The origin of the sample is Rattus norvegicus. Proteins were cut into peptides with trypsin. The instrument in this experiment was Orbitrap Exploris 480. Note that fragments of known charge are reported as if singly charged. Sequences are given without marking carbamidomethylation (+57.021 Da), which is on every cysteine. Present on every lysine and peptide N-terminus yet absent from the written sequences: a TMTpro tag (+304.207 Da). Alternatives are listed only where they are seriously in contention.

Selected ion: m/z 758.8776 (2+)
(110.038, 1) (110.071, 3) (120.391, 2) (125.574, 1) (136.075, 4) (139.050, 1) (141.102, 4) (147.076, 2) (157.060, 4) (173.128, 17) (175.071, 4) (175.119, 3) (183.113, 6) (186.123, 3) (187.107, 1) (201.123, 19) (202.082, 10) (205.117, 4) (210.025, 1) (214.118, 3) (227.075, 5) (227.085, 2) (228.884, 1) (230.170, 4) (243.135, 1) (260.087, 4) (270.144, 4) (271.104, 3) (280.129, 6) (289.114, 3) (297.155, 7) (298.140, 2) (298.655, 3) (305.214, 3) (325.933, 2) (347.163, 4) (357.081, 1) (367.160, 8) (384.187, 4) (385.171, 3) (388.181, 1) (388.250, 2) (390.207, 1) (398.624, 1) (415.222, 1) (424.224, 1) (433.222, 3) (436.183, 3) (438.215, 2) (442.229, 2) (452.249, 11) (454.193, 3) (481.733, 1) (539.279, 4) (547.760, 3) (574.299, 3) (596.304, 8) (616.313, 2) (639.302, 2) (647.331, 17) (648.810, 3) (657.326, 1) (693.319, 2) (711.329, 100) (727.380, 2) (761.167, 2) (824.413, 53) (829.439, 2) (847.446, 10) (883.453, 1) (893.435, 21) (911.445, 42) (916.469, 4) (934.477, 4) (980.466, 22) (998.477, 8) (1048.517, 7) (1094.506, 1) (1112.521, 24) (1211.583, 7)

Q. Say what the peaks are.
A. 205.117 is y2 +VS, 452.249 is b1 +M(+15.99), 539.279 is b2 +S, 596.304 is b3 +G, 711.329 is b4 +D, 824.413 is b5 +L, 911.445 is b6 +S, 998.477 is b7 +S, 1112.521 is b8 +N, 1211.583 is b9 +V, 187.107 is y2-H2O, 647.331 is b4-CH4SO, 693.319 is b4-H2O, 847.446 is b6-CH4SO, 893.435 is b6-H2O, 934.477 is b7-CH4SO, 980.466 is b7-H2O, 1048.517 is b8-CH4SO, 1094.506 is b8-H2O, 883.453 is a6, 147.076 is internal SS-CO, 157.060 is internal SS-H2O, 173.128 is internal LS-CO, 175.071 is internal SS, 183.113 is internal LS-H2O, 186.123 is internal NV-CO, 201.123 is internal LS, 202.082 is internal SN, 214.118 is internal NV, 260.087 is internal SGD, 271.104 is internal SSN-H2O, 289.114 is internal SSN, 388.181 is internal SSNV, 305.214 is whole tag

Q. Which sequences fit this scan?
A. M(+15.99)SGDLSSNVTVS, probability 99%